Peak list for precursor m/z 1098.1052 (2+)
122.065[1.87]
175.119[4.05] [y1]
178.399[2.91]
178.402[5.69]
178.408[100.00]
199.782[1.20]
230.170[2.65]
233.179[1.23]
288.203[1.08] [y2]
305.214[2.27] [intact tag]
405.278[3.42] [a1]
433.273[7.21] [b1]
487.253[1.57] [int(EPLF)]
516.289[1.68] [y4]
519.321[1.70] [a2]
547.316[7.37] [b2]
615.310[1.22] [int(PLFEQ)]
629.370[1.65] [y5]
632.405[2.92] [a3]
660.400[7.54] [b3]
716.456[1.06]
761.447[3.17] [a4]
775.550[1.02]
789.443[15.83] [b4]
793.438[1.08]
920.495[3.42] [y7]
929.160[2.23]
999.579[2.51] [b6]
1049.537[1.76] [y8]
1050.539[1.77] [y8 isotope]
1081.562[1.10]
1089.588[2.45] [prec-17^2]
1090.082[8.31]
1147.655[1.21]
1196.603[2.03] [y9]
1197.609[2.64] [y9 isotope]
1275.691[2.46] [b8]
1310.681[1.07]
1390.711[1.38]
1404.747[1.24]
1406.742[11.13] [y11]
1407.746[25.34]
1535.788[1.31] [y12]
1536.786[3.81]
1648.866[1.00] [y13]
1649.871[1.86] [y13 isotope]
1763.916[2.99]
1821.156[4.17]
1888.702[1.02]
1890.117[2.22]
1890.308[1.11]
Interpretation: (+304.21)-QNLEPLFEQYINNLR [0.90]
PTMs: a TMTpro tag on the N-terminus; Error: +11.4 ppm; Bond coverage: 11 of 14; Order taken from the database: P5-L6, Q9-Y10

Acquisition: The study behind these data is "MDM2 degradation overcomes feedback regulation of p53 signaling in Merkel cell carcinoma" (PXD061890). organism=Homo sapiens. The proteins underwent trypsin digestion. Data were collected with HCD fragmentation on Orbitrap Fusion Lumos.